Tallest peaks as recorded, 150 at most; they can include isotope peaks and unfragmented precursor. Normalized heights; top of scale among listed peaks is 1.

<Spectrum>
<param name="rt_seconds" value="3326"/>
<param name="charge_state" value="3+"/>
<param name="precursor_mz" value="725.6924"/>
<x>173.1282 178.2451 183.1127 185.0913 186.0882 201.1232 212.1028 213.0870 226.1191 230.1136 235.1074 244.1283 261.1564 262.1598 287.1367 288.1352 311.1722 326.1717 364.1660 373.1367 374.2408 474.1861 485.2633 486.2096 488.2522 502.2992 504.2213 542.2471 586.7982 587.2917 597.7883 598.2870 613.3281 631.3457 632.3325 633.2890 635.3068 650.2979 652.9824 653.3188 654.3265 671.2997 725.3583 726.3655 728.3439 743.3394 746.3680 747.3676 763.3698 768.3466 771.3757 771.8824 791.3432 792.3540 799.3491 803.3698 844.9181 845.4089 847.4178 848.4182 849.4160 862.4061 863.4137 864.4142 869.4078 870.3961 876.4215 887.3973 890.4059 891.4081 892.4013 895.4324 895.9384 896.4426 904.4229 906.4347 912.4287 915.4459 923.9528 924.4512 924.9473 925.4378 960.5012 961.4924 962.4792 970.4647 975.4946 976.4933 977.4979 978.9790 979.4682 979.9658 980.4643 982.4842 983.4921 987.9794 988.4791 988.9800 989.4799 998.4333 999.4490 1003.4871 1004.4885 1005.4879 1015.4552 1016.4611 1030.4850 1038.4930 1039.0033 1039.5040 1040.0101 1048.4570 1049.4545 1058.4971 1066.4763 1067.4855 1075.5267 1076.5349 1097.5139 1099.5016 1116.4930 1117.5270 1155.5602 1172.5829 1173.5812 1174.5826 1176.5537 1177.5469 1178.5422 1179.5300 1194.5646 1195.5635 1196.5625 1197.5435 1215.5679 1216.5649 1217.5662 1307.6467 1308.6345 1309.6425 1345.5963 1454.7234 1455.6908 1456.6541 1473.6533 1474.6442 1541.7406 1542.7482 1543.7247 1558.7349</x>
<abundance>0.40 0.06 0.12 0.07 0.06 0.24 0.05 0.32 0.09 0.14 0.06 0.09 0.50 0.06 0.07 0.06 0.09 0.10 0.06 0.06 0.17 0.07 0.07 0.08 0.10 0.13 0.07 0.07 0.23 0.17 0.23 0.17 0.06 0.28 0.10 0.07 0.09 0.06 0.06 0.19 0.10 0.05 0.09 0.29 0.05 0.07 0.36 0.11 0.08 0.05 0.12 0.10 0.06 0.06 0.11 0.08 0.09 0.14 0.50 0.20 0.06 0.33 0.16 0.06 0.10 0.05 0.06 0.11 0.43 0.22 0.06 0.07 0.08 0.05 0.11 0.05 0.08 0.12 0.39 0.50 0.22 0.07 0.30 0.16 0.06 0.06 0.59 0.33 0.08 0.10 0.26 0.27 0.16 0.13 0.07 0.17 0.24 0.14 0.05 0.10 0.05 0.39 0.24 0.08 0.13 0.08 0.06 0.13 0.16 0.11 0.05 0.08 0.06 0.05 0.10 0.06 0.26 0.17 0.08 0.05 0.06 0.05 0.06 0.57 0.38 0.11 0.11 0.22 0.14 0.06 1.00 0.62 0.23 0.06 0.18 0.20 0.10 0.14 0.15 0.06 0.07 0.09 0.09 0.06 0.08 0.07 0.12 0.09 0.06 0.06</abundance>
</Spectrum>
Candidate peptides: {"VTQGTFSFLPDLTDEQINK plus a sodium ion in place of a proton (+21.982 Da), site not determined": "strong"}
Neutral mass: 2174.055 Da
Assigned peaks: 173.1282 a2, 183.1127 b2-H2O, 186.0882 QG internal, 201.1232 b2, 212.1028 TQ-H2O internal, 230.1136 TQ internal, 235.1074 FS internal, 244.1283 y2-NH3, 261.1564 y2, 262.1598 y2 iso1, 287.1367 TQG internal, 311.1722 b3-H2O, 373.1367 DEQ internal, 374.2408 y3, 474.1861 TDEQ internal, 502.2992 y4, 597.7883 y10++, 598.2870 y10++ iso1, 613.3281 y5-H2O, 631.3457 y5, 746.3680 y6, 747.3676 y6 iso1, 771.3757 y13++, 771.8824 y13++ iso1, 844.9181 y14++, 847.4178 y7, 848.4182 y7 iso1, 849.4160 y7 iso2, 895.4324 y15++, 895.9384 y15++ iso1, 896.4426 y15++ iso2, 915.4459 y16-NH3++, 923.9528 y16++, 924.4512 y16++ iso1, 924.9473 y16++ iso2, 960.5012 y8, 978.9790 y17-H2O++, 979.4682 y17-NH3++, 979.9658 y17-NH3++ iso1, 980.4643 y17-NH3++ iso2, 987.9794 y17++, 988.4791 y17++ iso1, 988.9800 y17++ iso2, 989.4799 y17++ iso3, 1038.4930 y18++, 1039.0033 y18++ iso1, 1039.5040 y18++ iso2, 1040.0101 y18++ iso3, 1097.5139 y9, 1176.5537 y10-H2O, 1177.5469 y10-NH3, 1178.5422 y10-NH3 iso1, 1194.5646 y10, 1195.5635 y10 iso1, 1196.5625 y10 iso2, 1197.5435 b11-H2O, 1215.5679 b11, 1216.5649 b11 iso1, 1217.5662 b11 iso2, 1307.6467 y11, 1454.7234 y12, 1541.7406 y13, 1542.7482 y13 iso1

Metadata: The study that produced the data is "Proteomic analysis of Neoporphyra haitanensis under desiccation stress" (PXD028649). Biological source: Pyropia haitanensis. Digest: trypsin. Fragmentation: HCD; instrument: Orbitrap Fusion Lumos.